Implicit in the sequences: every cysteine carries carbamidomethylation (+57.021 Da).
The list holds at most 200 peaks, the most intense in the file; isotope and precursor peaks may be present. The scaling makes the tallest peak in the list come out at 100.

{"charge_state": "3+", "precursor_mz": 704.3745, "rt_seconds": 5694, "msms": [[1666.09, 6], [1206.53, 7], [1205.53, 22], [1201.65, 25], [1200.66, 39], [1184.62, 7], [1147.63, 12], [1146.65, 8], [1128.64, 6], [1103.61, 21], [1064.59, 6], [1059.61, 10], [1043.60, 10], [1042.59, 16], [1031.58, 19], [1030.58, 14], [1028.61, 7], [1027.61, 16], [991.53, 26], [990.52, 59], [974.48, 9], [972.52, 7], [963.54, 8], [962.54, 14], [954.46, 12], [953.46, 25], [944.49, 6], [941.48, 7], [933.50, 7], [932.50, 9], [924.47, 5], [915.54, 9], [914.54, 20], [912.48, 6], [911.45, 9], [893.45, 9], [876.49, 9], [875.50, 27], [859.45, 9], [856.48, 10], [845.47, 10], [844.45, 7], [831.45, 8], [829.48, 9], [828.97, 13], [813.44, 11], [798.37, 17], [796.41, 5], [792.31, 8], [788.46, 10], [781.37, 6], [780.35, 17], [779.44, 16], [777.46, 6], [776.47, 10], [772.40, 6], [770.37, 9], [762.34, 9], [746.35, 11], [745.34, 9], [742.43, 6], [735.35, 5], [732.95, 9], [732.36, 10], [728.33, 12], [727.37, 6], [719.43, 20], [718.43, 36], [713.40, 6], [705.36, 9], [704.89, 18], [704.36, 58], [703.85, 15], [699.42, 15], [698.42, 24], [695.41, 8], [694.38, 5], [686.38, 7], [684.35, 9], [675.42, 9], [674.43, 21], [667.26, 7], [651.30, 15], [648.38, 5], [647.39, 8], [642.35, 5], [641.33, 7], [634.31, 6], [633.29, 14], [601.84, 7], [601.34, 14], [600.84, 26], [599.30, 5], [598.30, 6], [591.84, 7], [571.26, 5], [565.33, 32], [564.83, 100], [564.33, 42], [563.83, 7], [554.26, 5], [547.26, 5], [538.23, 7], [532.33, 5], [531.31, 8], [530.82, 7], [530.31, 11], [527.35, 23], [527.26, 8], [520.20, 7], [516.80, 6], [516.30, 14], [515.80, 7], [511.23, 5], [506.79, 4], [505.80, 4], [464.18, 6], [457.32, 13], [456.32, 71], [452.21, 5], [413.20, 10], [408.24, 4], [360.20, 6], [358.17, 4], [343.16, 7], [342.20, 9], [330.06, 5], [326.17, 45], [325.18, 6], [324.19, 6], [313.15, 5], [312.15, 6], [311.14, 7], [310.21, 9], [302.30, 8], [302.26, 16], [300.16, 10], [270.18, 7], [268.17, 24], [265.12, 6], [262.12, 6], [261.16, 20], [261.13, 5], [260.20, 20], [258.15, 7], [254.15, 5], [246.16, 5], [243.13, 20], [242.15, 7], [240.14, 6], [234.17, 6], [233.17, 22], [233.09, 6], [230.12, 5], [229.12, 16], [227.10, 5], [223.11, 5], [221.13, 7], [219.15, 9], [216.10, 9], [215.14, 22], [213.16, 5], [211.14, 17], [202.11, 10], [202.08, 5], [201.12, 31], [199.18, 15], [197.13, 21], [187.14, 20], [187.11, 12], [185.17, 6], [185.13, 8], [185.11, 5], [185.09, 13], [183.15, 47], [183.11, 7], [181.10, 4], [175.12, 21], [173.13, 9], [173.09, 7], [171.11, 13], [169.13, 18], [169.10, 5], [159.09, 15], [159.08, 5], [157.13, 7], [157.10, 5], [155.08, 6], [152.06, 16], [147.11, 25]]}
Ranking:
1. LEGSTYFLPIDSNFAPVLK - 0.99
Modified residues: none
Molecular formula: C100H151N21O29
Matched intensity: 27%
Cleavages seen: 13 of 18
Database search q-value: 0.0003
Protein match: DNA-directed RNA polymerase (rpoA, A0A6G6D7A1)
Location: 160-178
Precursor neutral mass: 2110.102 Da
Order taken from the database: L1-E2, S4-Y6, S12-N13, P16-V17
Peak labels: 456.32 (y4), 990.52 (y9), 326.17 (int. PID), 1200.66 (y11), 875.50 (y8), 600.84 (y11^2+), 991.53 (y9 iso1), 147.11 (y1), 268.17 (int. APV), 527.35 (y5), 215.14 (a2), 674.43 (y6), 1103.61 (y10), 243.13 (b2), 260.20 (y2), 780.35 (b7-18), 798.37 (b7), 651.30 (b6), 601.34 (y11^2+ iso1), 633.29 (b6-18), 457.32 (y4 iso1), 300.16 (b3), 310.21 (int. PVL), 911.45 (b8), 893.45 (b8-18), 770.37 (a7), 972.52 (y9-18), 591.84 (y11-18^2+), 601.84 (y11^2+ iso2), 464.18 (int. DSNF), 648.38 (y12-18^2+)

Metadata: Origin (species): Ectocarpus siliculosus. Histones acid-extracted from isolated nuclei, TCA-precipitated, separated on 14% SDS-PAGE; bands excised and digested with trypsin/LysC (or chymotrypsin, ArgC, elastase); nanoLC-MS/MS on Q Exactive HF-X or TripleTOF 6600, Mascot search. Conditions of this sample: strain: Ec32; material: histones from isolated nuclei; extract: acid-extracted histones, SDS-PAGE gel band, protease digest. Digestion enzyme: trypsin. Peptides were fragmented with HCD and the spectra were recorded on Q Exactive HF-X.